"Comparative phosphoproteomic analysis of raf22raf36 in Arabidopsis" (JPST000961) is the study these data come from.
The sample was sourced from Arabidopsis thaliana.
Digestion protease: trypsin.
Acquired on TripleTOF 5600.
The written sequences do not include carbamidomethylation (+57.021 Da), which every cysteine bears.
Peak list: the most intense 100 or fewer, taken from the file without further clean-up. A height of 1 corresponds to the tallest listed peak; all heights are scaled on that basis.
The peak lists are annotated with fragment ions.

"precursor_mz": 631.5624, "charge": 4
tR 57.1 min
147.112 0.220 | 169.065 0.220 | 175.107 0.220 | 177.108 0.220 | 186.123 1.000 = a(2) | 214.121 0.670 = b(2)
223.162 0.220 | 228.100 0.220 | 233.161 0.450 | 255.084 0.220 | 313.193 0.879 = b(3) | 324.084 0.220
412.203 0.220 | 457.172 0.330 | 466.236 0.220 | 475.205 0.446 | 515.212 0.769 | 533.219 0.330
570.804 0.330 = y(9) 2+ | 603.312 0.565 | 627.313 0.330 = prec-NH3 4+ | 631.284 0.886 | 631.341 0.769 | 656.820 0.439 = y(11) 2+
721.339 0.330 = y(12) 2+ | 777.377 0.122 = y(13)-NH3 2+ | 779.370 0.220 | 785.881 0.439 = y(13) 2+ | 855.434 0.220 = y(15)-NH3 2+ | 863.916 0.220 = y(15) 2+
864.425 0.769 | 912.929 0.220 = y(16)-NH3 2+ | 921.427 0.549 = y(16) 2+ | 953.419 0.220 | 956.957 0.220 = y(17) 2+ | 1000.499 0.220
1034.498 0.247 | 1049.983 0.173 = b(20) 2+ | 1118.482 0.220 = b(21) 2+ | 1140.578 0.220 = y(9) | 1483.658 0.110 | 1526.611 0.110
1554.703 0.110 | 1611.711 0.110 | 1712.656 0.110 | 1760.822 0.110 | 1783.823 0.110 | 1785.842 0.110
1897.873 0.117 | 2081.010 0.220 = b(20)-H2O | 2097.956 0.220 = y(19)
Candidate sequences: {"NVVIANADGVEEGDRPEEGFHIR": "firm, 99%"}
Modifications: none
Matched intensity: 43%
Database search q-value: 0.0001
Stretches of unproven order: N1-V2, A5-N6, G9-V10, G13-D14, R15-F20, I22-R23